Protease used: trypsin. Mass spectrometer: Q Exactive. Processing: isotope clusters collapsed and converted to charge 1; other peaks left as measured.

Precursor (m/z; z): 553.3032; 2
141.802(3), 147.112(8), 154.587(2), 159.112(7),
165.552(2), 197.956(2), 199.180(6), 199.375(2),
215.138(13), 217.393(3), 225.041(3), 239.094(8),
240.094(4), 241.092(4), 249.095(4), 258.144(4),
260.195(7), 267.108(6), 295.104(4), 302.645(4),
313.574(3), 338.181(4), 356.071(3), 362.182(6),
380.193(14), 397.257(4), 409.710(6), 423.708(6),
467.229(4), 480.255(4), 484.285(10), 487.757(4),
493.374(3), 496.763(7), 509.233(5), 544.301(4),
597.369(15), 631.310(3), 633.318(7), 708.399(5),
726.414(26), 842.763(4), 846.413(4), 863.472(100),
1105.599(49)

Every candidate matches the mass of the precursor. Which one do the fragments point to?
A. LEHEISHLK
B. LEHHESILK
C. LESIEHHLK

Select A (LEHEISHLK). A count of matched b and y ions gives 13 for A, 9 for B and 8 for C.

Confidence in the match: very strong
Peak labels:
863.472  y7
1105.599  parent
726.414  y6
597.369  y5
380.193  b3
215.138  a2
484.285  y4
147.112  y1
496.763  y8++
260.195  y2
362.182  b3-H2O
267.108  internal EH
423.708  b7++
509.233  b4
708.399  y6-H2O
846.413  b7
544.301  parent-H2O++
338.181  internal ISH
487.757  y8-H2O++
397.257  y3
480.255  b8++